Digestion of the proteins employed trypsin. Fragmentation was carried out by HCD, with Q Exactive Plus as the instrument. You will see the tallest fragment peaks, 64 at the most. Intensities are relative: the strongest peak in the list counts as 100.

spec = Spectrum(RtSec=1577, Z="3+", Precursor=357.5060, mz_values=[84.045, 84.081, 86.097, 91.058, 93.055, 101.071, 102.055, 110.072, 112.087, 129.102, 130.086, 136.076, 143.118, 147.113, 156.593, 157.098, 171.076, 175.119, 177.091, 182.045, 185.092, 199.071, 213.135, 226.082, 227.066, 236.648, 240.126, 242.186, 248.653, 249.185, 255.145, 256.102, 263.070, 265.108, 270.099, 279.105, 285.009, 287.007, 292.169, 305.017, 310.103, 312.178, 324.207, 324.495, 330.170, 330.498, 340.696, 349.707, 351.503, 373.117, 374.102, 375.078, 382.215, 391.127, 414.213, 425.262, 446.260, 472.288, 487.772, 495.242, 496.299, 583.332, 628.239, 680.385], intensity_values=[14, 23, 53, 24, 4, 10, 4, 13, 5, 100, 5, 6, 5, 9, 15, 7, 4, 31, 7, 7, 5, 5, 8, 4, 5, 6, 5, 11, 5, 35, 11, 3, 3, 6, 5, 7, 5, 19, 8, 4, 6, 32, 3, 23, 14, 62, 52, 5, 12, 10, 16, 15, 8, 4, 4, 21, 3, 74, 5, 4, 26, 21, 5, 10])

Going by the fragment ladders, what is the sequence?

The precursor's neutral mass is 1069.496 Da, given m/z 357.5060 and charge 3+.

Here is the y series, read from the C-terminus and starting from water plus a proton (19.018):
y1 175.119: +156.101 = R
y2 312.178: +137.059 = H
y3 425.262: +113.084 = L/I
y4 496.299: +71.037 = A
y5 583.332: +87.033 = S
y6 680.385: +97.053 = P
Last y ion to MH+: 390.12 = a gap of unknown composition

These steps get as far as [390.12]PSALHR, leaving the gaps open. Read L as L or I.

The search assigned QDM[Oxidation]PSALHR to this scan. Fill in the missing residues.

390.12: QDM[Oxidation], 390.121 by calculation
Calculated mass 1069.497 Da; observed 1069.496 Da.

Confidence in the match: secure
Peak assignments: 84.05 imm(Q-NH3), 86.10 imm(L/I), 101.07 a1, 110.07 imm(H), 112.09 imm(R-NH3), 156.59 y2^2, 175.12 y1, 213.14 y3^2, 226.08 b2-H2O, 227.07 b2-NH3, 248.65 y4^2, 292.17 y5^2, 312.18 y2, 340.70 y6^2, 351.50 precursor-H2O^3, 373.12 b3-H2O, 374.10 b3-NH3, 382.22 y7-CH4SO^2, 391.13 b3, 414.21 y7^2, 425.26 y3, 496.30 y4, 583.33 y5, 628.24 b6-H2O, 680.39 y6